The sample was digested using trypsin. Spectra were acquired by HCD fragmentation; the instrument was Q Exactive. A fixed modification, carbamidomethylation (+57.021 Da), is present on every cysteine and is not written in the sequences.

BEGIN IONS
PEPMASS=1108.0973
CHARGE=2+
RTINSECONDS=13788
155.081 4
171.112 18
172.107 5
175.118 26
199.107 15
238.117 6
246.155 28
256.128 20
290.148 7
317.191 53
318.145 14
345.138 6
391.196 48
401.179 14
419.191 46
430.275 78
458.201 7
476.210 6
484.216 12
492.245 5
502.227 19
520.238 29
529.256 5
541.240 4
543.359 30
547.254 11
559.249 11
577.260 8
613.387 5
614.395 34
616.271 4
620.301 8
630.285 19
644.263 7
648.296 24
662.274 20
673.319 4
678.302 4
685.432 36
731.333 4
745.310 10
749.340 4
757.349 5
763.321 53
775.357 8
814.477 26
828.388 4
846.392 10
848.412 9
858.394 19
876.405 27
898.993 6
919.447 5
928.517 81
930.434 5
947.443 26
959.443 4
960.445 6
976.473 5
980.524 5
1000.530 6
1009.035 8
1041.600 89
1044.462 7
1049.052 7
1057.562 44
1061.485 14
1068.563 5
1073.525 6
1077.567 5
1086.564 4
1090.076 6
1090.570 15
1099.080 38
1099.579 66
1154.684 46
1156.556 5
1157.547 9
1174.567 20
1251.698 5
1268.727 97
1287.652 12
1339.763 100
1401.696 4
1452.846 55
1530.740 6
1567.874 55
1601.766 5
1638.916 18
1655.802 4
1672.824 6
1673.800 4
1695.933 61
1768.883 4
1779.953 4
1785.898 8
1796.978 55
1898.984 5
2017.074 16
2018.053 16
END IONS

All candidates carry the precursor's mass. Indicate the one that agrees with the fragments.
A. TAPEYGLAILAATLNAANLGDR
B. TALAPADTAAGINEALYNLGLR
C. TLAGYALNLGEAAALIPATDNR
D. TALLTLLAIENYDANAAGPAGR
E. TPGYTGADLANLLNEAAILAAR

TPGYTGADLANLLNEAAILAAR, listed as E. Matched b and y ions stand at 3 for A, 2 for B, 3 for C, 3 for D and 41 for E.

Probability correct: 0.90
Annotated peaks: 155.081 -> int PG, 171.112 -> a2, 175.118 -> y1, 199.107 -> b2, 238.117 -> b3-H2O, 246.155 -> y2, 256.128 -> b3, 317.191 -> y3, 318.145 -> int PGY, 345.138 -> int TGAD, 391.196 -> a4, 401.179 -> b4-H2O, 419.191 -> b4, 430.275 -> y4, 476.210 -> int PGYTG, 492.245 -> a5, 502.227 -> b5-H2O, 520.238 -> b5, 543.359 -> y5, 559.249 -> b6-H2O, 577.260 -> b6, 614.395 -> y6, 620.301 -> a7, 630.285 -> b7-H2O, 648.296 -> b7, 685.432 -> y7, 745.310 -> b8-H2O, 763.321 -> b8, 814.477 -> y8, 848.412 -> a9, 858.394 -> b9-H2O, 876.405 -> b9, 898.993 -> y18^2+, 919.447 -> a10, 928.517 -> y9, 947.443 -> b10, 980.524 -> y19^2+, 1000.530 -> y20-NH3^2+, 1009.035 -> y20^2+, 1041.600 -> y10, 1044.462 -> b11-NH3, 1049.052 -> y21-NH3^2+, 1057.562 -> y21^2+, 1061.485 -> b11, 1099.080 -> precursor-H2O^2+, 1099.579 -> precursor-NH3^2+, 1154.684 -> y11, 1156.556 -> b12-H2O, 1157.547 -> b12-NH3, 1174.567 -> b12, 1251.698 -> y12-NH3, 1268.727 -> y12, 1287.652 -> b13, 1339.763 -> y13, 1401.696 -> b14, 1452.846 -> y14, 1530.740 -> b15, 1567.874 -> y15, 1601.766 -> b16, 1638.916 -> y16, 1672.824 -> b17, 1695.933 -> y17, 1779.953 -> y18-NH3, 1785.898 -> b18, 1796.978 -> y18, 1898.984 -> b19, 2017.074 -> y20